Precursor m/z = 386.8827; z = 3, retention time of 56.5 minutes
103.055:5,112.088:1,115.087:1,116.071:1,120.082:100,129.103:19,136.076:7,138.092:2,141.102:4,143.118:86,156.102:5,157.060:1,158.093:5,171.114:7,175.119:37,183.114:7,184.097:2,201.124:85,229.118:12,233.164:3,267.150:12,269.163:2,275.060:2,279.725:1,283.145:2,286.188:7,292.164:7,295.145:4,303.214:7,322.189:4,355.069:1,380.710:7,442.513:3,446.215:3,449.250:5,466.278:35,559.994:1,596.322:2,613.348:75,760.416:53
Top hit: GLDLFFYKR
Match probability: 99%
Formula: C57H83N13O13
Calculated mass: 1157.6233 Da
Error: +2.5 ppm
Share of listed intensity explained: 89%
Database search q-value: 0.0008
From protein: TraB/GumN family protein (FUT82_10510, A0A0B7GUG8)
Protein positions: 162-170
Order taken from the database: G1-L2, D3-L4
Assignments: 112.088 imm R-NH3, 120.082 imm F, 136.076 imm Y, 143.118 a2, 158.093 y1-NH3, 171.114 b2, 175.119 y1, 201.124 LD-CO internal, 229.118 LD internal, 267.150 FF-CO internal, 286.188 y2-NH3, 292.164 YK internal, 295.145 FF internal, 303.214 y2, 380.710 y5^2, 449.250 y3-NH3, 466.278 y3, 596.322 y4-NH3, 613.348 y4, 760.416 y5

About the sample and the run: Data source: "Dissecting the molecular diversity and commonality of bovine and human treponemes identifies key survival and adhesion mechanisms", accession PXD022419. Sample conditions: material: cell pellet. Protein cleavage by trypsin. Measurements were performed with Q Exactive as the instrument.